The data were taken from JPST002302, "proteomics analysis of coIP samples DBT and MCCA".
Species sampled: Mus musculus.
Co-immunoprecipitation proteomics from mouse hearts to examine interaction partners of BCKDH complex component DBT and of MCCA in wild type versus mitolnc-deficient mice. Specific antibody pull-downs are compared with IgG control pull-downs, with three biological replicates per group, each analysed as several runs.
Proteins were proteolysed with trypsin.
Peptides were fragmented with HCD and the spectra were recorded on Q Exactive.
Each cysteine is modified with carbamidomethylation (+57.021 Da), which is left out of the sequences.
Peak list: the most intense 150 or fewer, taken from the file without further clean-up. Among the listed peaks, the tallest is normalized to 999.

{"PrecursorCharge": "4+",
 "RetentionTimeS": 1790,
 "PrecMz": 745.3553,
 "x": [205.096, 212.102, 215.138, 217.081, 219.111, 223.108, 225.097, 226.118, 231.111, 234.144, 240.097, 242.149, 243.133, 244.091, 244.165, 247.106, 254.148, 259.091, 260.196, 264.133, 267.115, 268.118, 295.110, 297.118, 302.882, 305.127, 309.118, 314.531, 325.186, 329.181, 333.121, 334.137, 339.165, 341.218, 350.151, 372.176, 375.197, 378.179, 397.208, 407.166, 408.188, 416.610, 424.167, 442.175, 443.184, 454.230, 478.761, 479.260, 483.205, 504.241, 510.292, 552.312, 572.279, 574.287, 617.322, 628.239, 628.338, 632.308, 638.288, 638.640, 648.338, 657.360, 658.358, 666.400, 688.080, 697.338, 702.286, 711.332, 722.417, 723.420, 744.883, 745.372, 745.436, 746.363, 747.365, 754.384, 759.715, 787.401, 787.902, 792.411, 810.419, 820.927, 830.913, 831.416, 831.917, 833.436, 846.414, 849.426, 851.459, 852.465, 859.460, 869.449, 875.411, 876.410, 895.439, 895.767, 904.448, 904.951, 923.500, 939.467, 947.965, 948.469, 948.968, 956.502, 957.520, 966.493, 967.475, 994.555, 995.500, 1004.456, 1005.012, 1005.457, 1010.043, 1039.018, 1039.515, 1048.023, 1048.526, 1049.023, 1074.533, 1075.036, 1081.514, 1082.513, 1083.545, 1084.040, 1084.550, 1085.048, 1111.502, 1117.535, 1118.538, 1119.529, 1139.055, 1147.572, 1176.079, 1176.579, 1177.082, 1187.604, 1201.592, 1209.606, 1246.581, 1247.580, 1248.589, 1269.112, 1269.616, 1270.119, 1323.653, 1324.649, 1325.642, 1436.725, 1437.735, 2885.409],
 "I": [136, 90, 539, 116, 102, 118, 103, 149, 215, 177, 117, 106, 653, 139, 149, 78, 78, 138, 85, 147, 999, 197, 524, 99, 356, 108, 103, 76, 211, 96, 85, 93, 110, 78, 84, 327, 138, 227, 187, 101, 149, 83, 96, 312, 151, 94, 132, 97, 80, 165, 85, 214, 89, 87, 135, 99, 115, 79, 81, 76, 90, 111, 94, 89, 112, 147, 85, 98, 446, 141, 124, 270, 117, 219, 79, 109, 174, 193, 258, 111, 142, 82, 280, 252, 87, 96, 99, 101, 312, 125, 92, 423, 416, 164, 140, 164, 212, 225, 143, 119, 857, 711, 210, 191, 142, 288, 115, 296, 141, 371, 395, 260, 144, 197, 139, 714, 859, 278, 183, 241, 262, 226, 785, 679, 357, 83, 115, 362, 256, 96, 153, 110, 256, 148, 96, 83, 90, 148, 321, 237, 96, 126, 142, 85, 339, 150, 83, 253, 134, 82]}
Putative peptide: M(ox)FFGEGQASLSFSHLNKDDEGLYTLR, probability 0.99
Elemental formula: C132H196N34O43S
Calculated mass: 2977.3916 Da
Backbone bonds with an ion: 18 of 25
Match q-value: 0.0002
Source protein: Myomesin 2 (Myom2, Q14BI5)
Residues: 331-356
Species: Mus musculus
Residues the ladder does not order: M1-F2, G4-E5, S9-L10, G21-L22, Y23-R26
Matched peaks: 552.312: y4 | 722.417: y6 | 851.459: y7 | 966.493: y8 | 1081.514: y9 | 1209.606: y10 | 1323.653: y11 | 1436.725: y12 | 787.401: y13^2 | 830.913: y14^2 | 904.448: y15^2 | 947.965: y16^2 | 632.308: y16^3 | 1048.023: y18^2 | 1083.545: y19^2 | 1147.572: y20^2 | 1176.079: y21^2 | 1269.112: y23^2 | 846.414: y23^3 | 895.439: y24^3 | 295.110: b2 | 442.175: b3 | 628.239: b5 | 995.500: y17-18^2 | 1039.018: y18-18^2 | 1074.533: y19-18^2 | 1139.055: y20-17^2 | 231.111: b2-64 | 378.179: b3-64 | 424.167: b3-18 | 267.115: a2 | 205.096: internal FG | 215.138: internal TL | 225.097: internal SH | 244.091: internal GEG | 334.137: internal FGE | 268.118: a2 iso1 | 723.420: y6 iso1 | 787.902: y13^2 iso1 | 831.416: y14^2 iso1 | 831.917: y14^2 iso2 | 852.465: y7 iso1 | 895.767: y24^3 iso1 | 904.951: y15^2 iso1 | 948.469: y16^2 iso1 | 948.968: y16^2 iso2 | 1039.515: y18-18^2 iso1 | 1048.526: y18^2 iso1 | 1049.023: y18^2 iso2 | 1075.036: y19-18^2 iso1 | 1082.513: y9 iso1 | 1084.040: y19^2 iso1 | 1084.550: y19^2 iso2 | 1085.048: y19^2 iso3 | 1176.579: y21^2 iso1 | 1177.082: y21^2 iso2 | 1269.616: y23^2 iso1 | 1270.119: y23^2 iso2 | 1324.649: y11 iso1 | 1325.642: y11 iso2 | 1437.735: y12 iso1